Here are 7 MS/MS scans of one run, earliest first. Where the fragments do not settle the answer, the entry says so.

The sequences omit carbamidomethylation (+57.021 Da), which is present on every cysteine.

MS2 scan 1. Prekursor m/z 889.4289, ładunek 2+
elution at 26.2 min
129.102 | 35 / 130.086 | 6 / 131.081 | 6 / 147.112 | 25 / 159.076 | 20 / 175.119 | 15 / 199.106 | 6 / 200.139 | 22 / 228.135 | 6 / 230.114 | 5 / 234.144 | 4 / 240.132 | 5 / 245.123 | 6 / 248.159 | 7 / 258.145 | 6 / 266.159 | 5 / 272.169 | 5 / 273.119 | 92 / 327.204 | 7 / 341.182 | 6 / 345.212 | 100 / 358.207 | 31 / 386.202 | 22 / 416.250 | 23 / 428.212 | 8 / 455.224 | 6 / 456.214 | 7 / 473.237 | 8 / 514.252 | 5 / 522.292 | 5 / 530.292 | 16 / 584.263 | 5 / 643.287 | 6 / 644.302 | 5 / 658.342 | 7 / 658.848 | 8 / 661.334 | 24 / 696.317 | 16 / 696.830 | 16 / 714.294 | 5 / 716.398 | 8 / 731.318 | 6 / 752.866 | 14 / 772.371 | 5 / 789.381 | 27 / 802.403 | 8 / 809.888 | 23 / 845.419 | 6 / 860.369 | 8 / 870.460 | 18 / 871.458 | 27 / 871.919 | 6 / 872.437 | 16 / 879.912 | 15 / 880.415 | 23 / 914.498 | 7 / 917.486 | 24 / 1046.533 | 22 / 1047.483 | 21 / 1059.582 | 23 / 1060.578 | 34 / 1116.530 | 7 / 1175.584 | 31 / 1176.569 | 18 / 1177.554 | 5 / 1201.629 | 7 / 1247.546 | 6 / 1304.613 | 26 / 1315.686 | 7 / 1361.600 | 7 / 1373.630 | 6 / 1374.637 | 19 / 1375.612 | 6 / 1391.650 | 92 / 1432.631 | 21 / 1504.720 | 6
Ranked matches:
1. SANISEEEKQMNAPTK with an M+1 precursor: 0.99
Mods: none
Calculated monoisotopic mass: 1775.8360 Da
Bond coverage: 15 of 15
Protein: Major facilitator superfamily (MFS) profile domain-containing protein (100119649, A0A7M7G4Y1)
Observed mass: 1776.843 Da (M+1 peak)
Marked peaks:
  129.102 y1-H2O
  130.086 y1-NH3
  131.081 a2
  147.112 y1
  159.076 b2
  199.106 int PT
  200.139 int NI-CO
  228.135 int NI
  240.132 int EK-H2O
  245.123 a3
  248.159 y2
  258.145 int EK
  273.119 b3
  327.204 y3-H2O
  345.212 y3
  358.207 a4
  386.202 b4
  416.250 y4
  455.224 b5-H2O
  456.214 b5-NH3
  473.237 b5
  530.292 y5
  584.263 b6-H2O
  644.302 y6-NH3
  661.334 y6
  696.317 y12++
  714.294 b7-NH3
  731.318 b7
  752.866 y13++
  772.371 y7-NH3
  789.381 y7
  809.888 y14++
  845.419 y15++
  860.369 b8
  879.912 precursor-H2O++
  880.415 precursor-NH3++
  917.486 y8
  1046.533 y9
  1116.530 b10
  1175.584 y10
  1247.546 b11
  1304.613 y11
  1361.600 b12
  1373.630 y12-H2O
  1374.637 y12-NH3
  1391.650 y12
  1432.631 b13
  1504.720 y13

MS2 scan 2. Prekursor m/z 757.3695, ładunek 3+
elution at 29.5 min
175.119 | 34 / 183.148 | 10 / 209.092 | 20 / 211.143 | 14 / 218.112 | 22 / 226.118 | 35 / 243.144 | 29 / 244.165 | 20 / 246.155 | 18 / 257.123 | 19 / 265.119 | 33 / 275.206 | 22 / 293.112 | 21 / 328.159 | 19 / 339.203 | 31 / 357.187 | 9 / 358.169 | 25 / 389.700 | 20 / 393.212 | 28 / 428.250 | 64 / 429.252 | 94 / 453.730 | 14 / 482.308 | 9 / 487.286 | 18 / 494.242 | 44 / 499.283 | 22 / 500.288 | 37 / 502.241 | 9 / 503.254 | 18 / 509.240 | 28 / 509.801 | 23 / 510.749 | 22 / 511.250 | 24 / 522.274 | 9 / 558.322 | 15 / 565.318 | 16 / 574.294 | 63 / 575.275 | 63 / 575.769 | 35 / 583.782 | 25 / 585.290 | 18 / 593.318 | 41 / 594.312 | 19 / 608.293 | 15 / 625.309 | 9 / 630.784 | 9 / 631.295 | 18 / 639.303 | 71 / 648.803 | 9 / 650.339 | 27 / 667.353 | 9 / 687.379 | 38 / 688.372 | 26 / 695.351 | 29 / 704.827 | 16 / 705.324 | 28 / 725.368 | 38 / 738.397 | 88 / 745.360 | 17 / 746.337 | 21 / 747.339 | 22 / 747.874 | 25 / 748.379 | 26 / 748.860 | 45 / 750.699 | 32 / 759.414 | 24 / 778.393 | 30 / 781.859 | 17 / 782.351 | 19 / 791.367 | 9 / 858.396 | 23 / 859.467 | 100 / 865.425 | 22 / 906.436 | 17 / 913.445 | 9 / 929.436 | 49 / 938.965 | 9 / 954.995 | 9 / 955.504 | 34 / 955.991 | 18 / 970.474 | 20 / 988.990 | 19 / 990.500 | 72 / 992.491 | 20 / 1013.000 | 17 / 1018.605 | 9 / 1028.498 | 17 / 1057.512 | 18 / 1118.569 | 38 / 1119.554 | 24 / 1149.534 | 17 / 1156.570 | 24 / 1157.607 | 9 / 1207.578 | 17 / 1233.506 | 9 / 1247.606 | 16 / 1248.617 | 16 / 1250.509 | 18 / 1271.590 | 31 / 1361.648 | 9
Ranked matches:
1. RAEHVGQQNEQMTAIAQEAR with an M+3 precursor: 0.99
Mods: none
Calculated monoisotopic mass: 2266.0873 Da
Bond coverage: 15 of 19
Protein: Laminin subunit gamma-1 (A0A7M7G9M7)
Observed mass: 2269.087 Da (M+3 peak)
Marked peaks:
  175.119 y1
  246.155 y2
  357.187 b3
  358.169 y3-NH3
  389.700 b7++
  453.730 b8++
  494.242 b4
  502.241 b9-NH3++
  503.254 y4
  510.749 b9++
  511.250 b9++ isotope
  565.318 a5
  574.294 y5
  575.275 b10++
  593.318 b5
  630.784 b11-NH3++
  639.303 b11++
  650.339 b6
  687.379 y6
  704.827 b12++
  705.324 b12++ isotope
  745.360 y13++
  746.337 b13-H2O++
  750.699 precursor-NH3+++
  778.393 b7
  781.859 b14-H2O++
  782.351 b14-NH3++
  859.467 y8
  990.500 y9
  1118.569 y10
  1149.534 b10
  1247.606 y11
  1248.617 y11 isotope
  1361.648 y12

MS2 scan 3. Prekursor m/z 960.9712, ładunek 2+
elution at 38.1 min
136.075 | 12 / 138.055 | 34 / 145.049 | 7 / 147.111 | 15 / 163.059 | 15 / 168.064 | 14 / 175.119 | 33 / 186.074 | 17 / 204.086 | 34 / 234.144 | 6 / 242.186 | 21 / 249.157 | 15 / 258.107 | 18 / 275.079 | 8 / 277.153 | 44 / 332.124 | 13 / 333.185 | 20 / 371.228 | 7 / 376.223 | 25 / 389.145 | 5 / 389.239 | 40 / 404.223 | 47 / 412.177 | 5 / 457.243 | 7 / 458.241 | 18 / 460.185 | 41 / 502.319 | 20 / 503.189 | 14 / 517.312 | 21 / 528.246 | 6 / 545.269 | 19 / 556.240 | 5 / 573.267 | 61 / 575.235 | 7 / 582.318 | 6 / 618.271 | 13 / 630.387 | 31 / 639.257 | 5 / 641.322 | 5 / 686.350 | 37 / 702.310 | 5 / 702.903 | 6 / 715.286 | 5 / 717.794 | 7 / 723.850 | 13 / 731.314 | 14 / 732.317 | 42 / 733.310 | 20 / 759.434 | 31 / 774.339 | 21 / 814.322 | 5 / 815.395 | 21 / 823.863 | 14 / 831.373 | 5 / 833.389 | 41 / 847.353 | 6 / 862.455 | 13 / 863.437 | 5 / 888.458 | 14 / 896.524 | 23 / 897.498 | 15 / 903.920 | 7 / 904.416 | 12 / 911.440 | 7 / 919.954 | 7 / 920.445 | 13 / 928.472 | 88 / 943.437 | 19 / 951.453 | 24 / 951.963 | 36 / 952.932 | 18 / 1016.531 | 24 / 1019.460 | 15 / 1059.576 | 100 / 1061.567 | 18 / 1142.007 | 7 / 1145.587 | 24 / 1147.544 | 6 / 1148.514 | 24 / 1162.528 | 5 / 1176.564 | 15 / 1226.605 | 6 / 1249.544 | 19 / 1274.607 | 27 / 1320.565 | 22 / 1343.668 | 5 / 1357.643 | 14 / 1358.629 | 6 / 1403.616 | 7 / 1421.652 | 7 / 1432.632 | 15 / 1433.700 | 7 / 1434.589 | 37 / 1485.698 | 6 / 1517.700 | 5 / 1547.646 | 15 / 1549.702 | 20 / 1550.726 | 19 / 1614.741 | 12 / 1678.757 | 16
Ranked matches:
1. LKEQM(ox)EEQEELIASAR with an M+1 precursor: 0.99
Mods: oxidation on M5
Calculated monoisotopic mass: 1918.9306 Da
Bond coverage: 14 of 15
Observed mass: 1919.928 Da (M+1 peak)
Marked peaks:
  175.119 y1
  242.186 b2
  333.185 y3
  371.228 b3
  404.223 y4
  517.312 y5
  582.318 b5-CH4SO
  630.387 y6
  702.310 b11++
  759.434 y7
  831.373 y14-NH3++
  888.458 y8
  903.920 y15++
  904.416 b7
  928.472 precursor-CH4SO++
  951.453 precursor-H2O++
  951.963 precursor-NH3++
  1016.531 y9
  1145.587 y10
  1274.607 y11
  1403.616 b11
  1421.652 y12
  1549.702 y13
  1678.757 y14

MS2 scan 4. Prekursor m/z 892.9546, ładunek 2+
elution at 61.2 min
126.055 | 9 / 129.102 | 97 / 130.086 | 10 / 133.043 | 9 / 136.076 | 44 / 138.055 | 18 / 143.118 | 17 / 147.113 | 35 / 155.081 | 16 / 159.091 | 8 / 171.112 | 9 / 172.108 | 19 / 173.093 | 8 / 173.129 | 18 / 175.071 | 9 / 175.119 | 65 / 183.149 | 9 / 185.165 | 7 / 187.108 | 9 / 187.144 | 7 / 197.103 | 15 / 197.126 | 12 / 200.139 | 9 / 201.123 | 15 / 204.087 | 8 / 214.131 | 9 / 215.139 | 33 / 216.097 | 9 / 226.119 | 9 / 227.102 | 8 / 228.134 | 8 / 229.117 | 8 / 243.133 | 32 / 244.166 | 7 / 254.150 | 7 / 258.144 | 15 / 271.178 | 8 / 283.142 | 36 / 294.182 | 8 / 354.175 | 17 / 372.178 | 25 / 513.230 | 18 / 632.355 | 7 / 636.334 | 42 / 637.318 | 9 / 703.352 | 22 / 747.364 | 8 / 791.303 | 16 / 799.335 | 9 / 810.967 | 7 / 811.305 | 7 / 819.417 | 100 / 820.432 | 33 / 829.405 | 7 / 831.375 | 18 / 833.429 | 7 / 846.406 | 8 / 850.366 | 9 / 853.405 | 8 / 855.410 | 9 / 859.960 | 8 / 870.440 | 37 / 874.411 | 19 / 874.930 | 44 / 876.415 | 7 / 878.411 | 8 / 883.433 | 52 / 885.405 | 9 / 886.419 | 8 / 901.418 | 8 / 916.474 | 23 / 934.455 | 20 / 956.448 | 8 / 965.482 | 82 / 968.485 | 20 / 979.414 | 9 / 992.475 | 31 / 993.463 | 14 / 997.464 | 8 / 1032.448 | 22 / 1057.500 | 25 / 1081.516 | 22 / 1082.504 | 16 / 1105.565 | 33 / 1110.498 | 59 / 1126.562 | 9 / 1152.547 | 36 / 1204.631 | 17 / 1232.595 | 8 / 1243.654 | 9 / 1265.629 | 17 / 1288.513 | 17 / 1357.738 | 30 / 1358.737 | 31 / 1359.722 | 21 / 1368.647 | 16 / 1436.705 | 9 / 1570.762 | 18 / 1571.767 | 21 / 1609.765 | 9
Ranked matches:
1. GRGTFIAFDCATAQLR with an M+1 precursor: 0.99
Mods: only the fixed ones
Calculated monoisotopic mass: 1782.8835 Da
Bond coverage: 8 of 15
Protein: (S)-3-amino-2-methylpropionate transaminase (A0A7M7LMN5)
Observed mass: 1783.895 Da (M+1 peak)
Marked peaks:
  133.043 immonium C(cam)
  175.119 y1
  197.103 b2-NH3
  214.131 b2
  271.178 y2-NH3
  632.355 b6
  819.417 y7
  833.429 b8-NH3
  855.410 y15-NH3++
  883.433 precursor-H2O++
  934.455 y8
  965.482 b9
  1081.516 y9
  1152.547 y10
  1265.629 y11
  1368.647 b13
  1570.762 y14
  1571.767 y14 isotope
  1609.765 b15

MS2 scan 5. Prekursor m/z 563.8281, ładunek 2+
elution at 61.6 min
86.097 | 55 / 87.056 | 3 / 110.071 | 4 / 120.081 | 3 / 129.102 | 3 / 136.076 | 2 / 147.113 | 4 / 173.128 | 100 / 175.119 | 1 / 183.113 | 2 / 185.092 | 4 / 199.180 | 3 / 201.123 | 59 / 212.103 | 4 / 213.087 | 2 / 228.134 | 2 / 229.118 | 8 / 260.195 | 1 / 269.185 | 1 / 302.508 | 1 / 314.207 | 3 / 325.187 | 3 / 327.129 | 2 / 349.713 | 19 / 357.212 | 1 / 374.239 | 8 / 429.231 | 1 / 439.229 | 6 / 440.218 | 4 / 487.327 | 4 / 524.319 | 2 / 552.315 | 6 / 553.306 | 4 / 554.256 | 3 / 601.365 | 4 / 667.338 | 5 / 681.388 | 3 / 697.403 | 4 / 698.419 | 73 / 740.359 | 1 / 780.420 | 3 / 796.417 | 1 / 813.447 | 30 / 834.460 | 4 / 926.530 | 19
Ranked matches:
1. SLIDPNLNIK: 0.99
Mods: none
Calculated monoisotopic mass: 1125.6394 Da
Bond coverage: 8 of 9
Protein: Dolichyl-diphosphooligosaccharide--protein glycosyltransferase subunit 1 (100116460, A0A7M7J4Z7)
Observed mass: 1125.642 Da
Peptide ends: one end was not made by the enzyme
Marked peaks:
  86.097 immonium L/I
  87.056 immonium N
  129.102 y1-H2O
  147.113 y1
  173.128 a2
  183.113 b2-H2O
  185.092 int DP-CO
  201.123 b2
  212.103 int PN
  213.087 int DP
  228.134 int NL
  229.118 int ID
  260.195 y2
  314.207 b3
  325.187 int PNL
  327.129 int DPN
  349.713 y6++
  357.212 y3-NH3
  374.239 y3
  429.231 b4
  439.229 int PNLN
  487.327 y4
  552.315 int PNLNI
  601.365 y5
  681.388 y6-NH3
  698.419 y6
  796.417 y7-NH3
  813.447 y7
  926.530 y8

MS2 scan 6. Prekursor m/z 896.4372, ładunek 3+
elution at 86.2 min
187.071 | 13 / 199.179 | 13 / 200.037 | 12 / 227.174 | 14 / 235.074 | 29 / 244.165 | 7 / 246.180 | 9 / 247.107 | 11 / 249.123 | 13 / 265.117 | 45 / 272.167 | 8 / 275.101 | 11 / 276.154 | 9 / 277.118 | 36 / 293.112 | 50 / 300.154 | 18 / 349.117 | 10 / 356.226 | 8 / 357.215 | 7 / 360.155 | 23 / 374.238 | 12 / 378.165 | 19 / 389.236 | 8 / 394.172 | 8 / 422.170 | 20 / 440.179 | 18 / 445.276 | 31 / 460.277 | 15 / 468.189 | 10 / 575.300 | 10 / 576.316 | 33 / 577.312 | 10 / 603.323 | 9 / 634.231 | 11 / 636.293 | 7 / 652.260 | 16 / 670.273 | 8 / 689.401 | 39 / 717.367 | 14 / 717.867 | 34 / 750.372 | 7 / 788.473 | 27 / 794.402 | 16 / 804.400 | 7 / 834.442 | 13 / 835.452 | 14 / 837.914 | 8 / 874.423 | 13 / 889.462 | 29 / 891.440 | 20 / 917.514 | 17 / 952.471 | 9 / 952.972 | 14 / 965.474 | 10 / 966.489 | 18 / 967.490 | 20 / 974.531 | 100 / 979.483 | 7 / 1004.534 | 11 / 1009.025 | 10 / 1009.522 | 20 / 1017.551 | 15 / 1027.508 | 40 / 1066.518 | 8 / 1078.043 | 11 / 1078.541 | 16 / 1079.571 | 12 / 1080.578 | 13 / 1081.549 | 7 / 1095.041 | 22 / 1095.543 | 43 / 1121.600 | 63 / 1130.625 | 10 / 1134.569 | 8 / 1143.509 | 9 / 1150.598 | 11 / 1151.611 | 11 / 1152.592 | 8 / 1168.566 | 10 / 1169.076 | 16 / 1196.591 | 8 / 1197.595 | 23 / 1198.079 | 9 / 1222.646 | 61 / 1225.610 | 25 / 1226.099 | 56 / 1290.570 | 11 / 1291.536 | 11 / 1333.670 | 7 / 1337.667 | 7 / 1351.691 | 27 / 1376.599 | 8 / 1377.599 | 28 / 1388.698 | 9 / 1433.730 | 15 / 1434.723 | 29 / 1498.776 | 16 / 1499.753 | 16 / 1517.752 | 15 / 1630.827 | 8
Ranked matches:
1. SM(ox)GGFGDLDSAIEEELKSQVDALEK with an M+3 precursor: 0.90
Mods: oxidation on M2
Calculated monoisotopic mass: 2683.2535 Da
Bond coverage: 16 of 24
Observed mass: 2686.290 Da (M+3 peak)
Marked peaks:
  235.074 b2
  276.154 y2
  349.117 b4
  389.236 y3
  460.277 y4
  575.300 y5
  750.372 y13-H2O++
  889.462 y8
  952.471 y17++
  952.972 y17++ isotope
  1009.025 y18++
  1009.522 y18++ isotope
  1017.551 y9
  1066.518 y19++
  1095.041 y20++
  1095.543 y20++ isotope
  1130.625 y10
  1168.566 y21++
  1169.076 y21++ isotope
  1225.610 y23++
  1388.698 y12
  1499.753 y13-H2O
  1517.752 y13
  1630.827 y14

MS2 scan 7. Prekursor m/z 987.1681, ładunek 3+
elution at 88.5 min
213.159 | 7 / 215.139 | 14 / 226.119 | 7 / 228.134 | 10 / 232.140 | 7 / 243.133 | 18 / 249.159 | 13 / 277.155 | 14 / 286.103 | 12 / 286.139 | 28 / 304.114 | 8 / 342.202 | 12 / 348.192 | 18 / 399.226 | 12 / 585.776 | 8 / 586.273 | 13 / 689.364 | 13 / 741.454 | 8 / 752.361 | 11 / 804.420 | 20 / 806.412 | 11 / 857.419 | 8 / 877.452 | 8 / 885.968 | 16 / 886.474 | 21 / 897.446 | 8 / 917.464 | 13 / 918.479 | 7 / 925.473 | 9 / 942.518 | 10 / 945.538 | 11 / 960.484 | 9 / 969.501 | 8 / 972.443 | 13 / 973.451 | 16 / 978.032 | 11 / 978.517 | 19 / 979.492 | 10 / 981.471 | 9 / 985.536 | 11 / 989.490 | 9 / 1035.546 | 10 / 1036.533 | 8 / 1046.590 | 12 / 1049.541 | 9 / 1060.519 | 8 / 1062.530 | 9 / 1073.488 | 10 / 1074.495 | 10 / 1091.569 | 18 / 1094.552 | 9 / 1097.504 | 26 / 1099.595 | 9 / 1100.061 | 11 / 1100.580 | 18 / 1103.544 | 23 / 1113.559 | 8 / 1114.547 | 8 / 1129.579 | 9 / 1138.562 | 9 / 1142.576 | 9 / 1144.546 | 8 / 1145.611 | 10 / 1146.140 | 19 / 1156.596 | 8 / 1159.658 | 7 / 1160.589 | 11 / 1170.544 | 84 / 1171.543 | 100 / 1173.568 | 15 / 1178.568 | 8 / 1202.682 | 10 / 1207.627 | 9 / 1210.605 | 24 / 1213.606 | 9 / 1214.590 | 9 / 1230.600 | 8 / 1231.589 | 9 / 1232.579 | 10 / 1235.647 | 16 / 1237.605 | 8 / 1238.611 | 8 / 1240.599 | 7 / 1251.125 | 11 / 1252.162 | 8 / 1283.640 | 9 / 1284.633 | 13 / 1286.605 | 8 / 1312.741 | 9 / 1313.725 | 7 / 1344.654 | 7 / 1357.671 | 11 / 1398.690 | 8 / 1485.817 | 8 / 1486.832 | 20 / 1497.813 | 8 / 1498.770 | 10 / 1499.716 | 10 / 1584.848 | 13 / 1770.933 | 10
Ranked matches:
1. DGLIYGWGGQLLNAGSALPTGYYVEEGR with an M+3 precursor: 0.75
2. DGLIYGWGGQLLN(deam)AGSALPTGYYVEEGR with an M+2 precursor: 0.15
Either deamidation, or the instrument picked a heavier isotope.
Observed mass: 2958.482 Da (M+3 peak)
Marked peaks for the first candidate:
  232.140 y2
  286.139 b3
  399.226 b4
  585.776 y10++
  586.273 y10++ isotope
  752.361 y6
  972.443 y8
  973.451 y8 isotope
  1073.488 y9
  1074.495 y9 isotope
  1142.576 b11-H2O
  1160.589 b11
  1170.544 y10
  1171.543 y10 isotope
  1283.640 y11
  1284.633 y11 isotope

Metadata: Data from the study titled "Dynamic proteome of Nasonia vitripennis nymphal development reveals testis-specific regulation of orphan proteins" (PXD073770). The sample was obtained from Nasonia vitripennis. Proteins were digested with trypsin. Source instrument: Q Exactive HF.